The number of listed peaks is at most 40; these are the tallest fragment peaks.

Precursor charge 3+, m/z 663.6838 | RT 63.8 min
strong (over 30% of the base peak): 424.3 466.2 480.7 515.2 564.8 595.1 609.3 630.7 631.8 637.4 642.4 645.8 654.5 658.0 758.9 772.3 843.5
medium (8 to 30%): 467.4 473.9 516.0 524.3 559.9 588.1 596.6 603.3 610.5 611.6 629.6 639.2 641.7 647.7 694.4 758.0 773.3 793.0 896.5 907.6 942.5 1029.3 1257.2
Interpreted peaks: 424.3 [b5²⁺]; 473.9 [y4]; 480.7 [b6²⁺]; 515.2 [y10²⁺]; 524.3 [b7²⁺]; 564.8 [b8-H2O²⁺]; 595.1 [b3]; 609.3 [b9²⁺]; 629.6 [y12²⁺]; 694.4 [b11²⁺]; 758.9 [b12²⁺]; 772.3 [y7]; 773.3 [y7 M+1]; 793.0 [b13-H2O²⁺]; 907.6 [b15²⁺]; 942.5 [y9 or b6-H2O]; 1029.3 [y10]
First choice: [TMT6plex]-VEHHDLSVAGLQSPDR (prob. 99%)
Modifications: a TMT 6/10/11-plex tag on the N-terminus
Cleavages seen: 9 of 15
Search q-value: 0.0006
Taxon: Mus musculus

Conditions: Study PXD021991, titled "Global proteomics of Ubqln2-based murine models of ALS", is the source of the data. Species in the dataset: Homo sapiens and Mus musculus. The study asks how loss or mutation of the proteasome shuttle UBQLN2, linked to familial ALS/FTD, changes the proteome of mouse neural tissue. This dataset is one TMT10-plex of hippocampus from Ubqln2 knockout and wild-type littermate male mice. It was split into 12 high-pH reversed-phase fractions, each analysed by SPS-MS3. Experimental condition: material: hippocampus; tmt channels: Ubqln2 knockout and wild type littermates mixed; method: TMT10-plex SPS-MS3, Orbitrap Fusion; fraction: 11. Protease used: trypsin. How were the ions fragmented? By CID. The fragment scans are low resolution (about ±0.5 m/z).